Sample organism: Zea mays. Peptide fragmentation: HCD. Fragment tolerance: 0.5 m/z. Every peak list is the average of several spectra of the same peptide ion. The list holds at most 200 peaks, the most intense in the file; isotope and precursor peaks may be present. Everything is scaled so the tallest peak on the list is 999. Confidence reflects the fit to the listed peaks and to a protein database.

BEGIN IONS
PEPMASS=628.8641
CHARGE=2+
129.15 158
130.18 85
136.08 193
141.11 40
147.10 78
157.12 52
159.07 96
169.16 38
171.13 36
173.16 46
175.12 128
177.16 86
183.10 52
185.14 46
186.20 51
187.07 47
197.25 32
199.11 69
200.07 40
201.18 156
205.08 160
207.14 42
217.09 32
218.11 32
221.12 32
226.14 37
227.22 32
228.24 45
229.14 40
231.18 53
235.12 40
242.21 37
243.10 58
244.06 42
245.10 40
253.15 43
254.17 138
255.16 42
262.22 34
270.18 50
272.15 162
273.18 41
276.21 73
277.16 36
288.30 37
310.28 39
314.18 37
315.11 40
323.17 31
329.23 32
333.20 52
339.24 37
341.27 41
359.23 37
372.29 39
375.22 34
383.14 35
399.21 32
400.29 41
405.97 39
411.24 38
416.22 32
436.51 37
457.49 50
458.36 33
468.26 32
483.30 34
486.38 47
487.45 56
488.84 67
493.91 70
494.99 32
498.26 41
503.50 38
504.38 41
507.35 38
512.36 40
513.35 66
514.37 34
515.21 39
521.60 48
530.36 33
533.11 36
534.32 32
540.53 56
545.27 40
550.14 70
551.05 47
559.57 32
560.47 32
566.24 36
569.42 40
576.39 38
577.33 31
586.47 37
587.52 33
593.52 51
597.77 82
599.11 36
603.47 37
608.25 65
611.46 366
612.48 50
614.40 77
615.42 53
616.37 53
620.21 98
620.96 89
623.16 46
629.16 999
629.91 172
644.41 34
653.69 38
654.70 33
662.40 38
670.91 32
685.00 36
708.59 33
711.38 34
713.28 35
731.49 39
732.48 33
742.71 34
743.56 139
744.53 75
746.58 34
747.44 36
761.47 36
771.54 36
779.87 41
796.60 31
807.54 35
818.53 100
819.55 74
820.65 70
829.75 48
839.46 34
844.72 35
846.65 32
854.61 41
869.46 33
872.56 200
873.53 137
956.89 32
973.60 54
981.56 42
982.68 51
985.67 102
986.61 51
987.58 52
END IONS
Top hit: ASLLEETIKPR
Chance of being right: 99%
Molecular formula: C55H97N15O18
Bonds covered: 7 of 10
Order not fixed by the main ion series: A1-S2, K9-P10
Fragment annotation: {"141.11": "b2-H2O", "159.07": "b2", "175.12": "y1", "254.17": "b3-H2O or y2-H2O", "272.15": "b3 or y2", "400.29": "y3", "513.35": "y4", "614.40": "y5", "743.56": "y6", "872.56": "y7", "873.53": "y7 iso1", "985.67": "y8 or b9"}